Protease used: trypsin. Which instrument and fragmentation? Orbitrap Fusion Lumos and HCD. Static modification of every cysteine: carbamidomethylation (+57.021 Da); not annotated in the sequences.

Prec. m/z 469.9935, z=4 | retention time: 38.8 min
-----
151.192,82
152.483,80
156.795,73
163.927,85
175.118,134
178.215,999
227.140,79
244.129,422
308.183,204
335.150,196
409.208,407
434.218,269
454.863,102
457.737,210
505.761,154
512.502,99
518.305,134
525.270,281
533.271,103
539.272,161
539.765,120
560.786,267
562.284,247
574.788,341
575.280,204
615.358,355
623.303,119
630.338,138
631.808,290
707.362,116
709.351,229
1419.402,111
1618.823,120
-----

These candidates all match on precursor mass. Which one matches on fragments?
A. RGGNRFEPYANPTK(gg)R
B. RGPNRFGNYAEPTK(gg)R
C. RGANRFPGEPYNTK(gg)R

RGGNRFEPYANPTK(gg)R, candidate A.

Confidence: near certain
Identified fragments: 175.118 (y1); 308.183 (y4²⁺); 409.208 (b7²⁺); 457.737 (b8²⁺); 518.305 (y3); 539.272 (b9²⁺); 574.788 (b10²⁺); 615.358 (y4); 623.303 (b11-NH3²⁺); 631.808 (b11²⁺)